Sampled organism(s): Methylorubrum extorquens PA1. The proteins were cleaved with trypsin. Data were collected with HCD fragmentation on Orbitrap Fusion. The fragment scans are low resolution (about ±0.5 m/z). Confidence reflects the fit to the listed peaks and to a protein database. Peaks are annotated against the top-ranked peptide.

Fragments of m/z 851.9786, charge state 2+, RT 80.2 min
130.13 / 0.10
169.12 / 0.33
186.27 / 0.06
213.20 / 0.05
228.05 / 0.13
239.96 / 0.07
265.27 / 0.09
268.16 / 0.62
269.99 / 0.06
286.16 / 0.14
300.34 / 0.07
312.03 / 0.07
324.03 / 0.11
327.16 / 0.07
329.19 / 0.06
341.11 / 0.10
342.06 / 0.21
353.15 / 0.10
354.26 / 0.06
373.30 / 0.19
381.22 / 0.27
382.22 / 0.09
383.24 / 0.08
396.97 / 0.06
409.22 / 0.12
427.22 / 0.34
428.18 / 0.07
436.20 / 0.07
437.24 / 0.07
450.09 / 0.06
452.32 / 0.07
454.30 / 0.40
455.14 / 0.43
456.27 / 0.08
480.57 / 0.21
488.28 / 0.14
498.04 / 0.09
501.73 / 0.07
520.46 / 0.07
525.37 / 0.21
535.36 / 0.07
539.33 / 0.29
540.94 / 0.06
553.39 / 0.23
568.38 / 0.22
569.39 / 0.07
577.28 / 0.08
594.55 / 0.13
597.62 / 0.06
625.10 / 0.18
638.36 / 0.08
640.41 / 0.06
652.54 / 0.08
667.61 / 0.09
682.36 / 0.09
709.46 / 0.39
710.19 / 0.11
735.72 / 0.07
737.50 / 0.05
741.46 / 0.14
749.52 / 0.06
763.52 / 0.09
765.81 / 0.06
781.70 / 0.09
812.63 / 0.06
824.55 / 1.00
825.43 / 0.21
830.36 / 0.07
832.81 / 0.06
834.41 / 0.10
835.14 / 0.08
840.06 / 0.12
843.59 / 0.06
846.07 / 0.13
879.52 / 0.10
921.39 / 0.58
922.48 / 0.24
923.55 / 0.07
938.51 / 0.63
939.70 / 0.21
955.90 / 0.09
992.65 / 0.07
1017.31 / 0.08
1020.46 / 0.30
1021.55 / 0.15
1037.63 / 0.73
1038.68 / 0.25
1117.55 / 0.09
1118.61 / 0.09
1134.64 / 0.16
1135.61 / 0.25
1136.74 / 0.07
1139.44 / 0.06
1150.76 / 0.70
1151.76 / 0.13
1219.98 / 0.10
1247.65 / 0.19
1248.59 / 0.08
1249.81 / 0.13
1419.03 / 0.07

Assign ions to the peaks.
| m/z | ion |
|---|---|
| 329.19 | y3 |
| 539.33 | y5 |
| 640.41 | y6 |
| 824.55 | y8 |
| 938.51 | y9 |
| 1037.63 | y10 |
| 1150.76 | y11 |
| 1249.81 | y12 |
| 286.16 | b3 |
| 383.24 | b4 |
| 454.30 | b5 |
| 553.39 | b6 |
| 879.52 | b9 |
| 268.16 | b3-H2O |
| 436.20 | b5-H2O |
| 535.36 | b6-H2O |
| 525.37 | a6 |
| 638.36 | a7 |
| 737.50 | a8 |
| 709.46 | y14²⁺ or y7-H2O |
| 825.43 | y8 13C |
| 939.70 | y9 13C |
| 1038.68 | y10 13C |
| 1151.76 | y11 13C |

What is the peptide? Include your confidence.
DGLPAVIVNPSTPIGPR [0.99]